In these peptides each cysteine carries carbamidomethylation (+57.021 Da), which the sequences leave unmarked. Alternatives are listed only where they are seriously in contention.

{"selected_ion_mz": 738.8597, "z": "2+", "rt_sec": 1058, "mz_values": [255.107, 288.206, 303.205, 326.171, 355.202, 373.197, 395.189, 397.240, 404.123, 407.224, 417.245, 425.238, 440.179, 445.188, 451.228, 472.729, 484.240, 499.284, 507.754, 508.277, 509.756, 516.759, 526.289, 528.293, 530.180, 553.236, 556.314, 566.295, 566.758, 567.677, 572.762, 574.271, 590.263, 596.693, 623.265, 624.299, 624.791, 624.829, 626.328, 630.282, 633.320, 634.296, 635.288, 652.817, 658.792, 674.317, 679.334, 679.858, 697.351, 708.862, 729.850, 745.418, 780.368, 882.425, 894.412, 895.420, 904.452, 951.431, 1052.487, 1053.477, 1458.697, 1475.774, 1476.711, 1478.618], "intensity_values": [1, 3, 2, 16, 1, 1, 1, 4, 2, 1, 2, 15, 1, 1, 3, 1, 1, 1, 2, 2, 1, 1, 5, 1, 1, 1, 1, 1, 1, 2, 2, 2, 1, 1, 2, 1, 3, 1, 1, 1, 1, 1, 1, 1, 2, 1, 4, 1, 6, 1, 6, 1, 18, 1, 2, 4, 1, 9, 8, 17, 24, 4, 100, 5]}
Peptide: PDLVTGNPTMFER
Confidence: high, 90%
PTMs: none; Monoisotopic mass: 1475.7079 Da; Precursor error: -2.0 ppm; Bonds covered: 6 of 12; Measured neutral mass: 1475.705 Da
Peak assignments: 451.228 (y3 +FER), 780.368 (y6 +PTM), 894.412 (y7 +N), 951.431 (y8 +G), 1052.487 (y9 +T), 326.171 (b3 +PDL), 425.238 (b4 +V), 526.289 (b5 +T), 697.351 (b7 +GN), 407.224 (b4-H2O), 508.277 (b5-H2O), 679.334 (b7-H2O), 729.850 (precursor-H2O++), 1476.711 (precursor)

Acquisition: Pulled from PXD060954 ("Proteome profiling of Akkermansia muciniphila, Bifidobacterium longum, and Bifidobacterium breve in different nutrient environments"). The sample material stems from Akkermansia muciniphila ATCC BAA-835. Experimental condition: strain: ATCC BAA-835; treatment: monoculture; medium: BHI base medium; material: cell pellet; time: 24 h. Proteins were subjected to digestion with trypsin. The instrument was timsTOF Pro.